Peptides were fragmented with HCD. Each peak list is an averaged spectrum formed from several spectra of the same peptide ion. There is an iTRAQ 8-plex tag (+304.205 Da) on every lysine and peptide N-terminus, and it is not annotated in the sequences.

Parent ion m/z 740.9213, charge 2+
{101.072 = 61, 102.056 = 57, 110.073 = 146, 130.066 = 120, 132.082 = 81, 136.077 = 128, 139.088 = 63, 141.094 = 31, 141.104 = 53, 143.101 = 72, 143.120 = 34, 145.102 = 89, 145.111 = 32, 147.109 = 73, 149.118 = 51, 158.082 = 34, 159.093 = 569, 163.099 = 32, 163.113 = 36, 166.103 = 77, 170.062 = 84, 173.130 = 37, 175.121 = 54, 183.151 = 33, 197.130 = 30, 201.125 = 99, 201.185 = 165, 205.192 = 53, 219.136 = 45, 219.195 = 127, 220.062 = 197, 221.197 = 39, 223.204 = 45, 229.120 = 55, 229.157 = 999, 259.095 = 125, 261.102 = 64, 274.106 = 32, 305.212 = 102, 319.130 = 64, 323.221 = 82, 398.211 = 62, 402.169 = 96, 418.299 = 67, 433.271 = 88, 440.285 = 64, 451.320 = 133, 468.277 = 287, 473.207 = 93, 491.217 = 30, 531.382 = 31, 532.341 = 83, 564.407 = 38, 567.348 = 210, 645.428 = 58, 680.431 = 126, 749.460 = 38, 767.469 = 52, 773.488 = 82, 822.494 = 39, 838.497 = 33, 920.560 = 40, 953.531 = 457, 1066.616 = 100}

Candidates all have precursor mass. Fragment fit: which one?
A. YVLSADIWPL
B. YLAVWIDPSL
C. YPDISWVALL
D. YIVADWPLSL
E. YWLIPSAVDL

A, which is YVLSADIWPL.

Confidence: 99%
Ion assignments: 136.077 -> Imm-Y | 159.093 -> Imm-W | 173.130 -> int. LS-CO | 201.125 -> int. LS | 229.120 -> int. DI | 229.157 -> y2 | 274.106 -> int. SAD | 305.212 -> whole tag | 440.285 -> a1 | 468.277 -> b1 | 567.348 -> b2 | 680.431 -> b3 | 749.460 -> b4-H2O | 767.469 -> b4 | 838.497 -> b5 | 953.531 -> b6 | 1066.616 -> b7